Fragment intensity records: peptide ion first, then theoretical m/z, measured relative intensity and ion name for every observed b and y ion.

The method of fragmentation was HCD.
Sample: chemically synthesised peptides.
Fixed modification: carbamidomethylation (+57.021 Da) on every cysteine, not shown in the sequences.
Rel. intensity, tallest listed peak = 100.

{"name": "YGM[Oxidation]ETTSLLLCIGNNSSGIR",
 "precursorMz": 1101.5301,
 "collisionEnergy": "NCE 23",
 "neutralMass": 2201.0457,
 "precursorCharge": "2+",
 "peaks": {"175.1190": [20, "y1+"], "345.2245": [4, "y3+"], "368.1275": [3, "b3+"], "432.2565": [5, "y4+"], "497.1701": [5, "b4+"], "519.2885": [5, "y5+"], "598.2177": [5, "b5+"], "633.3315": [10, "y6+"], "699.2654": [10, "b6+"], "747.3744": [12, "y7+"], "804.3959": [76, "y8+"], "899.3815": [19, "b8+"], "917.4799": [38, "y9+"], "1012.4656": [35, "b9+"], "1019.9984": [4, "y19++"], "1077.5106": [100, "y10+"], "1125.5497": [29, "b10+"], "1190.5946": [60, "y11+"], "1285.5803": [13, "b11+"], "1303.6787": [44, "y12+"], "1398.6643": [15, "b12+"], "1416.7628": [10, "y13+"], "1455.6858": [4, "b13+"], "1503.7948": [11, "y14+"], "1604.8424": [4, "y15+"]}}

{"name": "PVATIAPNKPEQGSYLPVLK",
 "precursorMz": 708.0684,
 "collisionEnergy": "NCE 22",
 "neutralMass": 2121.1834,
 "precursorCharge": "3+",
 "peaks": {"147.1128": [5, "y1+"], "197.1284": [62, "b2+"], "260.1969": [6, "y2+"], "268.1656": [46, "b3+"], "369.2133": [34, "b4+"], "446.7662": [1, "b9++"], "456.3181": [10, "y4+"], "482.2973": [31, "b5+"], "502.7924": [2, "y9++"], "553.3344": [36, "b6+"], "559.8138": [3, "b11++"], "569.4021": [2, "y5+"], "615.8401": [11, "y11++"], "623.8431": [4, "b12++"], "650.3872": [1, "b7+"], "652.3539": [2, "b13++"], "695.8699": [1, "b14++"], "732.4655": [3, "y6+"], "736.9090": [2, "y13++"], "764.4301": [1, "b8+"], "777.4016": [2, "b15++"], "785.4354": [86, "y14++"], "819.4974": [2, "y7+"], "820.9540": [100, "y15++"], "833.9436": [4, "b16++"], "876.5189": [6, "y8+"], "877.4960": [33, "y16++"], "892.5251": [2, "b9+"], "928.0198": [28, "y17++"], "932.0042": [2, "b18++"], "963.5384": [79, "y18++"], "988.5462": [1, "b19++"], "1004.5775": [2, "y9+"], "1013.0726": [7, "y19++"], "1118.6205": [1, "b11+"], "1133.6201": [1, "y10+"], "1230.6729": [5, "y11+"]}}

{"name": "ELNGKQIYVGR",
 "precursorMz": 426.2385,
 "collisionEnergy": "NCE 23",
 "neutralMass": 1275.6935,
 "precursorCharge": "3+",
 "peaks": {"166.1080": [4, "y3++"], "175.1190": [5, "y1+"], "232.1404": [28, "y2+"], "243.1339": [6, "b2+"], "247.6397": [15, "y4++"], "304.1818": [3, "y5++"], "331.2088": [82, "y3+"], "335.6796": [1, "b6++"], "357.1768": [1, "b3+"], "368.2110": [1, "y6++"], "392.2216": [1, "b7++"], "432.2585": [6, "y7++"], "460.7693": [25, "y8++"], "473.7533": [1, "b8++"], "494.2722": [100, "y4+"], "517.7907": [73, "y9++"], "542.2933": [4, "b5+"], "574.3328": [7, "y10++"], "607.3562": [15, "y5+"], "670.3519": [8, "b6+"], "735.4148": [7, "y6+"], "783.4359": [5, "b7+"], "946.4993": [1, "b8+"]}}

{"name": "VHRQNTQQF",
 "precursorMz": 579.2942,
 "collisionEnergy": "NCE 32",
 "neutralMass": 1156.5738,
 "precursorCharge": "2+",
 "peaks": {"237.1346": [47, "b2+"], "294.1448": [19, "y2+"], "368.6961": [39, "b6++"], "432.7254": [80, "b7++"], "496.7547": [36, "b8++"], "529.7599": [54, "y8++"], "635.3372": [26, "b5+"], "736.3849": [27, "b6+"], "864.4435": [100, "b7+"], "921.4537": [51, "y7+"]}}

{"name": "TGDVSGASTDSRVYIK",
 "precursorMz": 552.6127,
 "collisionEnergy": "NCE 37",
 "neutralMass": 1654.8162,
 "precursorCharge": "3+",
 "peaks": {"147.1128": [32, "y1+"], "159.0764": [40, "b2+"], "260.1969": [14, "y2+"], "274.1034": [100, "b3+"], "373.1718": [3, "b4+"], "383.2345": [7, "y6++"], "423.2602": [5, "y3+"], "440.7480": [1, "y7++"], "460.2038": [2, "b5+"], "491.2718": [3, "y8++"], "517.2253": [1, "b6+"], "522.3286": [2, "y4+"], "534.7878": [12, "y9++"], "567.7547": [1, "b12++"], "570.3064": [8, "y10++"], "598.8171": [15, "y11++"], "642.3331": [32, "y12++"], "678.4297": [1, "y5+"], "691.8674": [4, "y13++"], "749.3808": [3, "y14++"], "765.4617": [23, "y6+"], "777.8915": [2, "y15++"], "880.4887": [11, "y7+"], "981.5364": [12, "y8+"], "1068.5684": [22, "y9+"], "1139.6055": [5, "y10+"], "1196.6270": [9, "y11+"], "1283.6591": [9, "y12+"]}}

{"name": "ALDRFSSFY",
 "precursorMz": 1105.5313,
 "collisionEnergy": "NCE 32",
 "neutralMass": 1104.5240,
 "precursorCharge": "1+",
 "peaks": {"185.1284": [20, "b2+"], "300.1554": [12, "b3+"], "329.1496": [12, "y2+"], "456.2565": [46, "b4+"], "603.3250": [10, "b5+"], "650.2820": [4, "y5+"], "690.3569": [8, "b6+"], "777.3890": [12, "b7+"], "806.3832": [100, "y6+"], "921.4101": [11, "y7+"], "924.4574": [20, "b8+"]}}

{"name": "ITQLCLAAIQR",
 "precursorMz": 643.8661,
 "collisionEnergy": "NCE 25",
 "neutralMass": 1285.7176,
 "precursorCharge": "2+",
 "peaks": {"175.1190": [11, "y1+"], "215.1390": [16, "b2+"], "303.1775": [22, "y2+"], "343.1976": [32, "b3+"], "416.2289": [2, "y7++"], "416.2616": [19, "y3+"], "456.2816": [17, "b4+"], "472.7709": [2, "y8++"], "487.2987": [44, "y4+"], "536.8002": [27, "y9++"], "558.3358": [49, "y5+"], "587.3240": [21, "y10++"], "616.3123": [10, "b5+"], "671.4199": [44, "y6+"], "729.3964": [7, "b6+"], "800.4335": [7, "b7+"], "831.4506": [100, "y7+"], "871.4706": [7, "b8+"], "944.5346": [70, "y8+"], "984.5547": [4, "b9+"], "1072.5931": [28, "y9+"], "1112.6133": [1, "b10+"], "1173.6409": [6, "y10+"]}}

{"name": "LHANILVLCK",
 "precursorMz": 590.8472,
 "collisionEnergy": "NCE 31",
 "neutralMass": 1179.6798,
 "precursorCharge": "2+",
 "peaks": {"147.1128": [11, "y1+"], "251.1503": [100, "b2+"], "307.1435": [46, "y2+"], "322.1874": [22, "b3+"], "331.7029": [1, "b6++"], "420.2275": [35, "y3+"], "436.2303": [10, "b4+"], "519.2960": [18, "y4+"], "534.3051": [86, "y9++"], "549.3143": [20, "b5+"], "632.3800": [15, "y5+"], "662.3984": [16, "b6+"], "745.4641": [8, "y6+"], "761.4669": [28, "b7+"], "859.5070": [27, "y7+"], "874.5509": [9, "b8+"], "930.5441": [97, "y8+"]}}

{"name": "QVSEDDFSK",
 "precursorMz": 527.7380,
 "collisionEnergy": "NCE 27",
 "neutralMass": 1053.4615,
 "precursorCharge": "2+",
 "peaks": {"147.1128": [7, "y1+"], "228.1343": [10, "b2+"], "234.1448": [14, "y2+"], "315.1663": [1, "b3+"], "381.2133": [13, "y3+"], "414.1745": [24, "y7++"], "463.7087": [1, "y8++"], "496.2402": [12, "y4+"], "611.2672": [44, "y5+"], "740.3098": [21, "y6+"], "827.3417": [100, "y7+"], "908.3632": [1, "b8+"], "926.4102": [7, "y8+"]}}

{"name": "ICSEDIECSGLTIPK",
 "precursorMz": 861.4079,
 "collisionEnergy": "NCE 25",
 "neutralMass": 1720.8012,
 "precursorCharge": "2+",
 "peaks": {"147.1128": [13, "y1+"], "244.1656": [100, "y2+"], "274.1220": [61, "b2+"], "361.1540": [11, "b3+"], "458.2973": [14, "y4+"], "490.1966": [13, "b4+"], "605.2236": [27, "b5+"], "628.4028": [11, "y6+"], "718.3076": [14, "b6+"], "804.8658": [12, "y14++"], "875.4655": [19, "y8+"], "1004.5081": [53, "y9+"], "1117.5922": [13, "y10+"], "1232.6191": [27, "y11+"], "1448.6937": [54, "y13+"]}}

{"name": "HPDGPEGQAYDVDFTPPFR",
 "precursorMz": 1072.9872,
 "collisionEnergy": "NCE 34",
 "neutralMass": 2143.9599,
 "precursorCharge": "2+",
 "peaks": {"175.1190": [22, "y1+"], "235.1190": [100, "b2+"], "350.1459": [8, "b3+"], "407.1674": [3, "b4+"], "419.2401": [4, "y3+"], "516.2929": [44, "y4+"], "617.3406": [8, "y5+"], "764.4090": [45, "y6+"], "818.3428": [5, "b8+"], "879.4359": [13, "y7+"], "978.5043": [35, "y8+"], "1004.4578": [16, "y18++"], "1093.5312": [11, "y9+"], "1256.5946": [16, "y10+"], "1327.6317": [17, "y11+"], "1455.6903": [5, "y12+"], "1512.7118": [13, "y13+"], "1738.8071": [4, "y15+"], "1795.8286": [22, "y16+"], "1910.8556": [6, "y17+"]}}

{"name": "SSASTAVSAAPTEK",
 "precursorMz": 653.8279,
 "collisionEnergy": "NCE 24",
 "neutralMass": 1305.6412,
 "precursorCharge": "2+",
 "peaks": {"147.1128": [2, "y1+"], "175.0713": [8, "b2+"], "246.1084": [10, "b3+"], "276.1554": [2, "y2+"], "333.1405": [12, "b4+"], "377.2031": [2, "y3+"], "401.7189": [1, "y8++"], "434.1881": [5, "b5+"], "474.2558": [57, "y4+"], "487.7613": [1, "y10++"], "505.2253": [18, "b6+"], "531.2773": [1, "y11++"], "545.2930": [29, "y5+"], "566.7958": [2, "y12++"], "604.2937": [14, "b7+"], "610.3119": [1, "y13++"], "616.3301": [29, "y6+"], "691.3257": [5, "b8+"], "703.3621": [100, "y7+"], "762.3629": [3, "b9+"], "802.4305": [76, "y8+"], "833.4000": [9, "b10+"], "873.4677": [47, "y9+"], "974.5153": [26, "y10+"], "1061.5474": [22, "y11+"], "1132.5845": [6, "y12+"], "1160.5430": [1, "b13+"]}}

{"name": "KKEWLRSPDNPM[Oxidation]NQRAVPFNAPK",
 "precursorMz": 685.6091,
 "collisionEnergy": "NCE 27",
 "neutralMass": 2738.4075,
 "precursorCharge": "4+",
 "peaks": {"129.1022": [54, "b2++"], "147.1128": [2, "y1+"], "244.1656": [49, "y2+"], "257.1972": [11, "b2+"], "315.2027": [7, "y3+"], "386.2398": [5, "b3+"], "421.2558": [2, "b6++"], "570.8116": [19, "b9++"], "627.8331": [4, "b10++"], "673.3668": [8, "y6+"], "689.6899": [10, "b17+++"], "722.0408": [2, "b18+++"], "723.3725": [7, "y19+++"], "743.3852": [6, "y13++"], "771.0637": [5, "b19+++"], "785.3989": [24, "y20+++"], "800.4067": [18, "y14++"], "809.0779": [25, "b20+++"], "828.4131": [100, "y21+++"], "832.7570": [24, "b21+++"], "865.1079": [4, "b22+++"], "871.1115": [87, "y22+++"], "906.4465": [5, "y16++"], "1034.0312": [6, "b17++"]}}